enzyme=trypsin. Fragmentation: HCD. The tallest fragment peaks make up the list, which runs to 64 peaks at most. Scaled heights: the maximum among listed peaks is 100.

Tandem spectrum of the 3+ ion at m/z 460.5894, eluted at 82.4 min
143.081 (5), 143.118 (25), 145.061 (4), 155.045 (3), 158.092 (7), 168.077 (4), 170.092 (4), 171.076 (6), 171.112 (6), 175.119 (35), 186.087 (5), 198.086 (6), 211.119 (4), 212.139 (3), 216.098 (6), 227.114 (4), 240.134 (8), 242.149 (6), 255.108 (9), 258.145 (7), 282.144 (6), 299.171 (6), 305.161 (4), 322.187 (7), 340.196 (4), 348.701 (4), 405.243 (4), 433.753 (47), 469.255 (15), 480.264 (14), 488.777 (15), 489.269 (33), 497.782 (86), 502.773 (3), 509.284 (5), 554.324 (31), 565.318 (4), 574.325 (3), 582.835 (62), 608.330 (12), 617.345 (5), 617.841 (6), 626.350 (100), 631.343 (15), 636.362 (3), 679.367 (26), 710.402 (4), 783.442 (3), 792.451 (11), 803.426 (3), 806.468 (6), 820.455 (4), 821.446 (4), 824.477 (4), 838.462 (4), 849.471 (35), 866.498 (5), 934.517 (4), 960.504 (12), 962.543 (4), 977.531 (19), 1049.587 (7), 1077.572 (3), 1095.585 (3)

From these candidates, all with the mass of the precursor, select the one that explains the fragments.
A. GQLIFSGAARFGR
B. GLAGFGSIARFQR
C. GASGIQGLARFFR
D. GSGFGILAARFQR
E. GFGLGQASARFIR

Final answer: C, GASGIQGLARFFR.

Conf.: 0.99
Identified fragments:
143.118  int. GI-CO
145.061  int. SG
158.092  y1-NH3
171.112  int. GI
175.119  y1
186.087  int. QG
198.086  b3-H2O
216.098  b3
240.134  int. SGI-H2O
242.149  int. IQ
255.108  b4-H2O
258.145  int. SGI
299.171  int. GIQ
305.161  y2-NH3
322.187  y2
348.701  y5 2+
405.243  y6 2+
433.753  y7 2+
469.255  y3
489.269  y8-NH3 2+
497.782  y8 2+
554.324  y9 2+
574.325  y10-NH3 2+
582.835  y10 2+
608.330  y4-NH3
617.345  y11-H2O 2+
617.841  y11-NH3 2+
626.350  y11 2+
679.367  y5-NH3
792.451  y6-NH3
849.471  y7-NH3
866.498  y7
977.531  y8-NH3